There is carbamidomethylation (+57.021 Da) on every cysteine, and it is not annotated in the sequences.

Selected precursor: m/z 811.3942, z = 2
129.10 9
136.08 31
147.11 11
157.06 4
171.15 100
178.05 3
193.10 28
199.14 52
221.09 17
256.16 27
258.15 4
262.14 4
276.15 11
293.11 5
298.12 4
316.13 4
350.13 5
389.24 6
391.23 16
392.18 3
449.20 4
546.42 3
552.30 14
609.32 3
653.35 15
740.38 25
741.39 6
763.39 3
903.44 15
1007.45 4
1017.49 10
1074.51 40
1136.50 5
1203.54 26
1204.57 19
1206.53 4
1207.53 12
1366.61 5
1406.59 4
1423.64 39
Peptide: VVGYEGNYSTYLEK - secure
Formula: C74H108N16O25
Monoisotopic mass: 1620.7672 Da
Error: +4.1 ppm
Share of listed intensity explained: 84%
Cleavages seen: 12 of 13
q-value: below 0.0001
Organism: Amycolatopsis mediterranei
Stretches of unproven order: none
Marked peaks: {"a2": 171.15, "b2": 199.14, "y9": 1074.51, "y12": 1423.64, "immonium Y": 136.08, "int GY-CO": 193.10, "b3": 256.16, "y10": 1203.54, "y6": 740.38, "int GY": 221.09, "y7": 903.44, "y5": 653.35, "y4": 552.30, "y1": 147.11, "y2": 276.15, "y8": 1017.49, "y1-H2O": 129.10, "y3": 389.24, "y11": 1366.61, "int YE": 293.11, "int GYE": 350.13, "y12-NH3": 1406.59, "int VGYE": 449.20, "y2-H2O": 258.15}

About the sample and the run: This sample is of Amycolatopsis mediterranei S699 origin. Proteolysis was carried out with trypsin. MS used: Q Exactive.